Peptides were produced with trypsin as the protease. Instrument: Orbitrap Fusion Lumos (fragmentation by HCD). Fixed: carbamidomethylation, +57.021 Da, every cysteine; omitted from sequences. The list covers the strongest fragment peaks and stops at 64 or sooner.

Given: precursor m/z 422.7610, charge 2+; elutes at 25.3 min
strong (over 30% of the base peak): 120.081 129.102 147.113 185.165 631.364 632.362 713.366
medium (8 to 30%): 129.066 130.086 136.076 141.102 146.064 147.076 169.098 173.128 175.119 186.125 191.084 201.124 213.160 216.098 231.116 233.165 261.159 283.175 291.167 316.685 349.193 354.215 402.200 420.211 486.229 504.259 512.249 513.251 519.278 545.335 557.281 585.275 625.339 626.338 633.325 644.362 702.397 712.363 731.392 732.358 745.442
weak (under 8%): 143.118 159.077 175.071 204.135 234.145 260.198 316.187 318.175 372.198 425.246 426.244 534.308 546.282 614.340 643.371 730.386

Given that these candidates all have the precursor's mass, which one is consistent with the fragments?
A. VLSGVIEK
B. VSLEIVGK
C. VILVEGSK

(C)
Matched b and y ions: 6 for A, 4 for B and 9 for C.

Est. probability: 99%
Ions assigned:
y(1)+ 147.113
y(2)+ 234.145
y(3)+ 291.167
y(4)+ 420.211
y(5)+ 519.278
y(6)+ 632.362
y(6)++ 316.685
y(7)+ 745.442
b(2)+ 213.160
y(1)-H2O+ 129.102
y(1)-NH3+ 130.086
y(4)-H2O+ 402.200
a(2)+ 185.165